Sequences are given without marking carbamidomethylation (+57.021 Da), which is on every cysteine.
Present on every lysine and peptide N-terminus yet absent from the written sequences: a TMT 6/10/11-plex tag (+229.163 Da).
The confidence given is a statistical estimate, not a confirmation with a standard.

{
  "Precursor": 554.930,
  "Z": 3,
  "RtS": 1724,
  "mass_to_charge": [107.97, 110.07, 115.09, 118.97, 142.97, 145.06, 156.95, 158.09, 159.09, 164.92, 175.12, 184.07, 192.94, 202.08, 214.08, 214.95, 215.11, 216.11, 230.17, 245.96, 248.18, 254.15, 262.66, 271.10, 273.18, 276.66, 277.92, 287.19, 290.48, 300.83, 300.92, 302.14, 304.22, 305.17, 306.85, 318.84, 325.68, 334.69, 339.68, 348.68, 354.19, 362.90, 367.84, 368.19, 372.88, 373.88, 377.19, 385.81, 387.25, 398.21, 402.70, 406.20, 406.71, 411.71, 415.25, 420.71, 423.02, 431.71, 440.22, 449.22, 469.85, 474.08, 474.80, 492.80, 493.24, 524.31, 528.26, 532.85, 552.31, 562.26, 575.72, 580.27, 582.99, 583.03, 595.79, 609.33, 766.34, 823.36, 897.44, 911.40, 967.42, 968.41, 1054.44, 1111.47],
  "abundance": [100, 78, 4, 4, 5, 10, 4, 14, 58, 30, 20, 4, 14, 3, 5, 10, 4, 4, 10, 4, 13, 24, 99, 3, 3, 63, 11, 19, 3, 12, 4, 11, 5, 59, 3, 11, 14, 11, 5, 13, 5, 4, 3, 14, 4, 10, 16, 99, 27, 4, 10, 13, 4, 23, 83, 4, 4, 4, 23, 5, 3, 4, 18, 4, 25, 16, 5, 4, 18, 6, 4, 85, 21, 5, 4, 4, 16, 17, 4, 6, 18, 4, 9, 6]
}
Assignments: y1 (175.12), y4 (406.20), y5 (493.24), y6 (580.27), y7 (766.34), y8 (823.36), y10 (967.42), y11 (1054.44), y12 (1111.47), b1 (287.19), b2 (415.25), b3 (552.31), b3²⁺ (276.66), b4 (609.33), b4²⁺ (305.17), b5²⁺ (348.68), b6²⁺ (377.19), b7²⁺ (420.71), b8 (897.44), b8²⁺ (449.22), y1-NH3 (158.09), y2-NH3 (215.11), y3-NH3 (302.14), y6-H2O (562.26), b5-H2O²⁺ (339.68), b6-H2O²⁺ (368.19), b7-H2O²⁺ (411.71), b8-H2O²⁺ (440.22), a2 (387.25), a3 (524.31), internal-GS (145.06), internal-GSG-H2O (184.07), internal-GSG (202.08), Imm-H (110.07), Imm-W (159.09), cleaved tag (230.17)
Putative IDs:
  GQHGSGSGWSSSSGR, probability 99%
PTMs: only the fixed ones | Share of listed intensity explained: 56% | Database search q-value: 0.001 | Observed mass: 1661.768 Da | Peptide ends: one end was not made by the enzyme | Order not fixed by the main ion series: S12-G14

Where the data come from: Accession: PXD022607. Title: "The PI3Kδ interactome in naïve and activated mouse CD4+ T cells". Sample from Mus musculus. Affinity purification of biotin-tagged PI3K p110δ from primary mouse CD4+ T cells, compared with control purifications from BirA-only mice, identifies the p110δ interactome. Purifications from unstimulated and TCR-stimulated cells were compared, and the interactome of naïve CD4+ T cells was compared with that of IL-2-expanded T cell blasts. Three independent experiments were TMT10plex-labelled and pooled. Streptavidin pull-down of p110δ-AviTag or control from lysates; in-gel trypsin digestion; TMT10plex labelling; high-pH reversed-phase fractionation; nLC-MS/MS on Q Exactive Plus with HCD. Recorded for this sample: material: CD4+ T cell blasts; extract: streptavidin affinity purification; mixed: p110δ-AviTag vs control pull-down, unstimulated vs TCR-stimulated. Protease: trypsin. Fragmentation by HCD; spectra measured on Q Exactive Plus.